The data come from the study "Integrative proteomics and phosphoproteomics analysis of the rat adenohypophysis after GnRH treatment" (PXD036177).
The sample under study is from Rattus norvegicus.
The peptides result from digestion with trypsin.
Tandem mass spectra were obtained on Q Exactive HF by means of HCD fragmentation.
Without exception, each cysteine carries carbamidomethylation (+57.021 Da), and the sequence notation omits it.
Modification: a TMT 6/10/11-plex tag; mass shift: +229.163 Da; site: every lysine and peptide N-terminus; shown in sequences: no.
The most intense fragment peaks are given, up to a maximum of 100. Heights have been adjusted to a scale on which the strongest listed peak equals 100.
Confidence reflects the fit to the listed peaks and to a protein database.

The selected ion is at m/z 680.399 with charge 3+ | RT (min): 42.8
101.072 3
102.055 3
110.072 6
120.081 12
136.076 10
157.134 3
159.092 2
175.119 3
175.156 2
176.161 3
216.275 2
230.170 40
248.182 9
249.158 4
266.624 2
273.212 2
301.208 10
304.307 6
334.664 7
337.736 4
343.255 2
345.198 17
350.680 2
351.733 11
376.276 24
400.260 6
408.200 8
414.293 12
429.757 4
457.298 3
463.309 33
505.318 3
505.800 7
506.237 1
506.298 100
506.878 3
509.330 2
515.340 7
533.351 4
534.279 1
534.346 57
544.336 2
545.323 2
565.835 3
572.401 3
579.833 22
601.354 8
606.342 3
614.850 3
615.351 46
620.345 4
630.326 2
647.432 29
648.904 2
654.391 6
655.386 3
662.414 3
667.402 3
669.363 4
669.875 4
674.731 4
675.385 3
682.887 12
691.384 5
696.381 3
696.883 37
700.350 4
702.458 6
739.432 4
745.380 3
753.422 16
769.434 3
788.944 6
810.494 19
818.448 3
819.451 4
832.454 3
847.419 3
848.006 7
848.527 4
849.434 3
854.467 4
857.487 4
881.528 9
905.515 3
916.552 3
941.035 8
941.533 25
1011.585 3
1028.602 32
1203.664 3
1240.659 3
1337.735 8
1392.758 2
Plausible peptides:
* DKPPDFAYLASK (very strong)
Matched intensity: 68% | Bonds covered: 10 of 11 | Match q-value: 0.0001 | From protein: U6 small nuclear RNA (adenine-(43)-N(6))-methyltransferase (Mettl16, D3Z9M1) | Protein's organism: Rattus norvegicus | Neutral mass: 2038.175 Da
Assignments: 376.276 [y1] | 463.309 [y2] | 534.346 [y3] | 647.432 [y4] | 810.494 [y5] | 881.528 [y6] | 1028.602 [y7] | 1337.735 [y10] | 669.363 [y10++] | 848.006 [y11++] | 345.198 [b1] | 702.458 [b2] | 351.733 [b2++] | 400.260 [b3++] | 1011.585 [b5] | 506.298 [b5++] | 579.833 [b6++] | 615.351 [b7++] | 1392.758 [b8] | 696.883 [b8++] | 753.422 [b9++] | 788.944 [b10++] | 832.454 [b11++] | 505.800 [y7-H2O++] | 606.342 [b7-H2O++] | 674.731 [p-NH3+++] | 667.402 [internal KPPD] | 120.081 [immonium F] | 136.076 [immonium Y] | 230.170 [intact tag]